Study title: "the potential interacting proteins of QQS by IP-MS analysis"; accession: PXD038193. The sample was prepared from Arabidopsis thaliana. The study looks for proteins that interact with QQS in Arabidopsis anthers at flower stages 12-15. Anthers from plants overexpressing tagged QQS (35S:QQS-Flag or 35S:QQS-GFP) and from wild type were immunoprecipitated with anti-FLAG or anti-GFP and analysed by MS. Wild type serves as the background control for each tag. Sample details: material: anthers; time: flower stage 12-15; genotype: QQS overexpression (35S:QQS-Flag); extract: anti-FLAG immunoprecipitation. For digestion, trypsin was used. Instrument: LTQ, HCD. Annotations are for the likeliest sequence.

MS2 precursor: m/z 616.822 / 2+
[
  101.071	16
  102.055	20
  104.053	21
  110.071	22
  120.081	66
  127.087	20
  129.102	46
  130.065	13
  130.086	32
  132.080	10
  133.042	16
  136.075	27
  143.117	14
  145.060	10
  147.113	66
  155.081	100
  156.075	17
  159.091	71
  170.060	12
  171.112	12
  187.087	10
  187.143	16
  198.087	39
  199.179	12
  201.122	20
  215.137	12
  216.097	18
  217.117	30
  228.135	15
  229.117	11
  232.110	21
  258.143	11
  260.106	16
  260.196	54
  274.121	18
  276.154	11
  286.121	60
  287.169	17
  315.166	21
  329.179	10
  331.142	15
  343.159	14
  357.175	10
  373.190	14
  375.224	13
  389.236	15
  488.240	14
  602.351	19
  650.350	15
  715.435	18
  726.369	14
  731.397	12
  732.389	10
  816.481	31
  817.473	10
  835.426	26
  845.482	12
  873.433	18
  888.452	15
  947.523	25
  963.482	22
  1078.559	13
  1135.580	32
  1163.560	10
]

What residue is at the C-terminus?
Lysine, written K.

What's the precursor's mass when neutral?
Evaluating 2 × (m/z − 1.00728) gives 1231.629 Da.

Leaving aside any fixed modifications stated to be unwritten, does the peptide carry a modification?
The answer is no.

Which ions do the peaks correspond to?
104.053 (immonium M), 127.087 (a2), 129.102 (y1-H2O), 130.086 (y1-NH3), 147.113 (y1), 155.081 (b2), 260.196 (y2), 286.121 (b3), 329.179 (int. TIN), 343.159 (int. NLD), 375.224 (y3), 602.351 (y5), 715.435 (y6), 816.481 (y7), 947.523 (y8), 1078.559 (y9), 1135.580 (y10)

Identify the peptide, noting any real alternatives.
PGMMTINLDLK (prob. 0.99)

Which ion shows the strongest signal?
m/z 155.081 is due to b2, that is, the first 2 residues (PG), charge 1+.

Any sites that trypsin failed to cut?
None present.

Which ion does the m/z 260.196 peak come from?
The signal at m/z 260.196 corresponds to y2, namely the last 2 residues (LK), charge 1+.

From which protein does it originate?
S-adenosylmethionine synthase 1 (SAM1, P23686), residues 345 to 355; the same sequence is also encoded elsewhere (other genes: 4).